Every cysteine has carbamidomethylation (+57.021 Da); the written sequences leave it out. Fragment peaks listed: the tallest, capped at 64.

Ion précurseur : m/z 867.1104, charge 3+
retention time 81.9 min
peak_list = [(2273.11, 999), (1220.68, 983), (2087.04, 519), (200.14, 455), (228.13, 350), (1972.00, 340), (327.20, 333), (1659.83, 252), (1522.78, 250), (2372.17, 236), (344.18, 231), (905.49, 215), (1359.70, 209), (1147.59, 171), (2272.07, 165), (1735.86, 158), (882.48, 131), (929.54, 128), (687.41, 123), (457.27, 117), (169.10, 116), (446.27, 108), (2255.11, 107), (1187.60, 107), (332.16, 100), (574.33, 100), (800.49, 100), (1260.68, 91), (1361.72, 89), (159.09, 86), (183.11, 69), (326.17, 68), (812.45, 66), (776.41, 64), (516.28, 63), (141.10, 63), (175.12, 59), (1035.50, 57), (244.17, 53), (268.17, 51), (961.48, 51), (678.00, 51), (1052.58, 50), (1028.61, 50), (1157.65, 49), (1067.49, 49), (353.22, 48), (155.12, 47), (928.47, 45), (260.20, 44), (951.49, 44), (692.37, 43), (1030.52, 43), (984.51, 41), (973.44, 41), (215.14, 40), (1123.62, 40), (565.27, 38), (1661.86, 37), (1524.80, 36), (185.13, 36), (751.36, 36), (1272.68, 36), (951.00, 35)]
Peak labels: 175.12 (y1), 446.27 (y4), 574.33 (y5), 687.41 (y6), 800.49 (y7), 929.54 (y8), 1028.61 (y9), 1157.65 (y10), 1272.68 (y11), 1359.70 (y12), 1522.78 (y13), 1659.83 (y14), 951.00 (y17^2), 1972.00 (y18), 2087.04 (y19), 2273.11 (y20), 2372.17 (y21), 228.13 (b2), 327.20 (b3), 2255.11 (y20-H2O), 200.14 (a2), 185.13 (int(AL)), 215.14 (int(LT)), 159.09 (W immonium)
First choice: NLVWN[Deamidated]AGALHYSDEVEIIQGLTR (90%)
Share of listed intensity explained: 55%
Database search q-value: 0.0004
Protein's organism: Homo sapiens
Precursor neutral mass: 2598.309 Da

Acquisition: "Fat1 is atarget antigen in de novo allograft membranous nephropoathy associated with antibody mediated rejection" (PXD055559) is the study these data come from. Organism of origin: Homo sapiens. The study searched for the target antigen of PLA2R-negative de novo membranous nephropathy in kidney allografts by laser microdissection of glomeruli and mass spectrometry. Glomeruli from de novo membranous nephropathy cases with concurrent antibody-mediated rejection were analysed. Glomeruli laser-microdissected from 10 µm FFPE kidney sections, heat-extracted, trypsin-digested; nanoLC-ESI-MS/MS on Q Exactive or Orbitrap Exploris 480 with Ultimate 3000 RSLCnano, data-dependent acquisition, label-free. The sample: material: kidney allograft glomeruli (laser-microdissected, FFPE). The proteins had been digested by trypsin.